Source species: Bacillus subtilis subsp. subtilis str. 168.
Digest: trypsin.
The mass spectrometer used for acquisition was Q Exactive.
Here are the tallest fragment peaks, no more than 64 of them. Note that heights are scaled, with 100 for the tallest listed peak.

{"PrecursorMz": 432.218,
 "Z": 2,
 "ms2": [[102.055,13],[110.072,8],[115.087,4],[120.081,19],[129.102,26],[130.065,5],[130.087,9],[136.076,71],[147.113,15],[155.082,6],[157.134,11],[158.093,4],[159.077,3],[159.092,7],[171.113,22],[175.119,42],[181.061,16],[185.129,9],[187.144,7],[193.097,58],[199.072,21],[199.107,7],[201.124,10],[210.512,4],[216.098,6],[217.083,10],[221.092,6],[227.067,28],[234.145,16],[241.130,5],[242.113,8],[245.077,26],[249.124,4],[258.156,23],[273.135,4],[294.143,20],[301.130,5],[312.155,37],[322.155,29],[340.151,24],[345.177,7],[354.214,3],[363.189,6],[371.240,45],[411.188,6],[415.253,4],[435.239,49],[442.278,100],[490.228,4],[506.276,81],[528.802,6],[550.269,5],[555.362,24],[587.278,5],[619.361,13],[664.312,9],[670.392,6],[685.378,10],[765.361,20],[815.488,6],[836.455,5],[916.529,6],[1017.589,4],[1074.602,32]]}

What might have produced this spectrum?
1. EDIALM(ox)R, probability 99%

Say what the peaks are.
102.055 (a1); 158.093 (y1-NH3); 175.119 (y1); 217.083 (a2); 227.067 (b2-H2O); 245.077 (b2); 258.156 (y2-CH4SO); 322.155 (y2); 340.151 (b3-H2O); 371.240 (y3-CH4SO); 411.188 (b4-H2O); 435.239 (y3); 442.278 (y4-CH4SO); 506.276 (y4); 555.362 (y5-CH4SO); 619.361 (y5); 670.392 (y6-CH4SO)

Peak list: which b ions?
b2.

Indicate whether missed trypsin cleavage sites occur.
None.